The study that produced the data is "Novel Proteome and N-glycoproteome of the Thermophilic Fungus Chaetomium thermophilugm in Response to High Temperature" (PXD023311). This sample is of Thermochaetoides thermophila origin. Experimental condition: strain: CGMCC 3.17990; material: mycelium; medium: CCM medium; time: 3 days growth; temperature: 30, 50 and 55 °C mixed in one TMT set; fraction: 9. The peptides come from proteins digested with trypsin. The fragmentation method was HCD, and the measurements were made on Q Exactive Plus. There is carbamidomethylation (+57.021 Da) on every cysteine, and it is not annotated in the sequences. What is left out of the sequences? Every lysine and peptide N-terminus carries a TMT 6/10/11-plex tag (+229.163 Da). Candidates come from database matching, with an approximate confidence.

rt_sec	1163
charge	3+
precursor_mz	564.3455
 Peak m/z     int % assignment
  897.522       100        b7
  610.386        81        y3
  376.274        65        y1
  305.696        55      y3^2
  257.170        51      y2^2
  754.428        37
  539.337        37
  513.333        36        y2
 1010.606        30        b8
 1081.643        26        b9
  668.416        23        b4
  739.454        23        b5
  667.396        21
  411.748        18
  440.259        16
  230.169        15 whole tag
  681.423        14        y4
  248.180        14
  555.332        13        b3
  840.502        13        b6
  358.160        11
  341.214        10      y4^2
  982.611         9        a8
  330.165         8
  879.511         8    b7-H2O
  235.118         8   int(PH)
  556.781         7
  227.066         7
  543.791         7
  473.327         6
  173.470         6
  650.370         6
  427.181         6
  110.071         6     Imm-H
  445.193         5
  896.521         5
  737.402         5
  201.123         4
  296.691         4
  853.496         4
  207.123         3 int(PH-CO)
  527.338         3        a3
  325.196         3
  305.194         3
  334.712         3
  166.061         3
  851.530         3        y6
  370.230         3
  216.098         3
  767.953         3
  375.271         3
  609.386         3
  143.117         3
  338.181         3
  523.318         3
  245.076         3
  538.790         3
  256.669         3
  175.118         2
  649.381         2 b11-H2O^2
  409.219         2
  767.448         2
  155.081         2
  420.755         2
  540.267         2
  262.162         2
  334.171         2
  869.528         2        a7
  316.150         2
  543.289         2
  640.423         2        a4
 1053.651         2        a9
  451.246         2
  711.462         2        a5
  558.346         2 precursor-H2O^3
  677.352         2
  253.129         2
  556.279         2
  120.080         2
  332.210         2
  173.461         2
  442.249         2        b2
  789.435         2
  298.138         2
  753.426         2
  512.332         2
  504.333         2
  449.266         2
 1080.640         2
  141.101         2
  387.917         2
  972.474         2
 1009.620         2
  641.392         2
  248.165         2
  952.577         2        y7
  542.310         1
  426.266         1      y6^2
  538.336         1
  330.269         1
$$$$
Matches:
* Q(-nh3)TILATGIAPHK - 0.70
* anything else - 0.30